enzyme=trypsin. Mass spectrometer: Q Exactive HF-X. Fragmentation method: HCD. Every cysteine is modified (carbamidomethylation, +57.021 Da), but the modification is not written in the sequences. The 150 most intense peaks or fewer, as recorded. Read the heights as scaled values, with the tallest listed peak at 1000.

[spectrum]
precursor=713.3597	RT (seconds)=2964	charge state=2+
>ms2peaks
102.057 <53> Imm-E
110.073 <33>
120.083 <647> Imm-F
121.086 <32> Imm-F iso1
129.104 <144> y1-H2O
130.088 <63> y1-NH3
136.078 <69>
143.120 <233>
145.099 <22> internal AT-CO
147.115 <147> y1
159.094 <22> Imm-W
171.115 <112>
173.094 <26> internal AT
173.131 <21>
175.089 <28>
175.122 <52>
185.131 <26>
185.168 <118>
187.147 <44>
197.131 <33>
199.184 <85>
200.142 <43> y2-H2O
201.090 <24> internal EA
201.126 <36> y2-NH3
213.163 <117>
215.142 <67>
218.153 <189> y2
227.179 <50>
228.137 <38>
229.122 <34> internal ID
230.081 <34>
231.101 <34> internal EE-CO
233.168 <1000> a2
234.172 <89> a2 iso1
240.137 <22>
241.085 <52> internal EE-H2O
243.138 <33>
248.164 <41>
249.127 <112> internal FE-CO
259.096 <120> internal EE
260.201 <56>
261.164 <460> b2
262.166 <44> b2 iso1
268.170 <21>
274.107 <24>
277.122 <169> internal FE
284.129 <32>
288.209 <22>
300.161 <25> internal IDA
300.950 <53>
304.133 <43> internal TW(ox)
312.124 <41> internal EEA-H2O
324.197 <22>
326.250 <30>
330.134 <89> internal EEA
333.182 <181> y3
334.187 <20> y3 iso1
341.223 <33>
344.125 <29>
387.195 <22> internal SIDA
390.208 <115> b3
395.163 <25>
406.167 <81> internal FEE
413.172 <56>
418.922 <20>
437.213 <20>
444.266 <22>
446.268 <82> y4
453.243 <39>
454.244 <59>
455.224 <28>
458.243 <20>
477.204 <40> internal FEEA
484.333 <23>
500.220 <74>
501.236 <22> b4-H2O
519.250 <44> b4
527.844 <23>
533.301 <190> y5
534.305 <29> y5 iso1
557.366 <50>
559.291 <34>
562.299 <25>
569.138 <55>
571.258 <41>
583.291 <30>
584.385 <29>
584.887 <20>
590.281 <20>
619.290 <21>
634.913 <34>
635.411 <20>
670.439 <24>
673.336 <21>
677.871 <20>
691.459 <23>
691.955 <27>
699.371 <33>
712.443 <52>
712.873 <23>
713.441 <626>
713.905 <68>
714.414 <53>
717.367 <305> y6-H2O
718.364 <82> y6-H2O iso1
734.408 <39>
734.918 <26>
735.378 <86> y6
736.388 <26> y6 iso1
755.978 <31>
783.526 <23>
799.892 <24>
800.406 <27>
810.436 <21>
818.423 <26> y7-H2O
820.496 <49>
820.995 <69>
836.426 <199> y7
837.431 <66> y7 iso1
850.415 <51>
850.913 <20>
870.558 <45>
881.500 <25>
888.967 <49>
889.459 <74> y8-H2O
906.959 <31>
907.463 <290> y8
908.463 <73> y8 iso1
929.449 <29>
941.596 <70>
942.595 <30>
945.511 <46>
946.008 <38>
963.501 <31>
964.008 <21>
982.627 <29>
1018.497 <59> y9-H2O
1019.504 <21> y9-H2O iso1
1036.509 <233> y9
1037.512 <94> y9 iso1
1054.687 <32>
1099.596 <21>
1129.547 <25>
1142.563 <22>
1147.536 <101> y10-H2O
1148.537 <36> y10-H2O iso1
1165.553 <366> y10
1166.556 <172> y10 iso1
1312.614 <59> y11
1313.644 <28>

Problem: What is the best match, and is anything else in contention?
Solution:
- LFEEATW(ox)SIDAK | fairly confident

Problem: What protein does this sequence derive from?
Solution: Probable cadmium-transporting ATPase (CNY62_07140, A0A1D2KXA6, Brochothrix thermosphacta), residues 483 to 494; the same sequence is also encoded elsewhere (other genes: 1).

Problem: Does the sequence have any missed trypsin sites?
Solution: Count: 0.